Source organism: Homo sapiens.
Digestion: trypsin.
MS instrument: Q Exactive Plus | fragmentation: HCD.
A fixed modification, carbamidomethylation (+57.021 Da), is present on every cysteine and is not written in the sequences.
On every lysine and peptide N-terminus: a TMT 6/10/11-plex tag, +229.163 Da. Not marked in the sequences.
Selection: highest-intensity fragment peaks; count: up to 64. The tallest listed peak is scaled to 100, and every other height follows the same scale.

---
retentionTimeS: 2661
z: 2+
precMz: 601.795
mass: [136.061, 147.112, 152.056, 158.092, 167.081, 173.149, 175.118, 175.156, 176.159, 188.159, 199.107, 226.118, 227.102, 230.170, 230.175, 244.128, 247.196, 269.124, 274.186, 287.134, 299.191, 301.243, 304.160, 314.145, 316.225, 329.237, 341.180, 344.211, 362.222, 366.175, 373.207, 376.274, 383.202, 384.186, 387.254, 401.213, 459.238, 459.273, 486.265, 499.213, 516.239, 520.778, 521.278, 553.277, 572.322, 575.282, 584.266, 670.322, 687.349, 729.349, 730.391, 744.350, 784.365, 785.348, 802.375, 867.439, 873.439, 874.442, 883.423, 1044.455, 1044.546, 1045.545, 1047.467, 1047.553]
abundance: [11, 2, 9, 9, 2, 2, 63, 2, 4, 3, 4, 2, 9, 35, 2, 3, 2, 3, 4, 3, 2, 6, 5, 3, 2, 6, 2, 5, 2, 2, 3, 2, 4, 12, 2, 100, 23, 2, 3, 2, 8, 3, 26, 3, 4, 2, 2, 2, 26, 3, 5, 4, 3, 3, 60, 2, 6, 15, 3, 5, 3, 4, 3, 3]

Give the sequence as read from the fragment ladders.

Precursor: m/z 601.795; charge: 2+; neutral mass: 1201.575 Da.

y ladder (C-terminus first), start = water + proton (19.018):
y1 175.118: +156.100 = R
y2 304.160: +129.042 = E
y3 401.213: +97.053 = P
y4 516.239: +115.026 = D
y6 744.350: +228.111 = a mass that would fit D + L/I, or E + V, or M + P
Gap from the last y ion to MH+: 458.23 = a mass that would fit D + N, after taking off the terminal +229.16

Reading from the N-terminal end, the b series starts at a proton (1.007):
b1 344.211: +343.204 = N with the terminal +229.16
b2 459.238: +115.027 = D
b3 572.322: +113.084 = L/I
b4 687.349: +115.027 = D
b5 802.375: +115.026 = D
Delta (MH+ - H2O - last b): 382.20 = unidentified residues

Assigned peptide NDLDDPER, theoretical mass 1201.578 Da. These steps cannot tell L from I.

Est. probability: 99%
What each peak is:
| m/z | ion |
|---|---|
| 401.213 | y3 |
| 175.118 | y1 |
| 802.375 | b5 |
| 230.170 | cleaved tag |
| 687.349 | b4 |
| 459.238 | b2 |
| 384.186 | y3-NH3 |
| 227.102 | int(PE) |
| 158.092 | y1-NH3 |
| 516.239 | y4 |
| 344.211 | b1 |
| 304.160 | y2 |
| 199.107 | int(PE-CO) |
| 383.202 | y3-H2O |
| 572.322 | b3 |
| 744.350 | y6 |
| 287.134 | y2-NH3 |
| 784.365 | b5-H2O |
| 785.348 | b5-NH3 |
| 499.213 | y4-NH3 |
| 670.322 | b4-NH3 |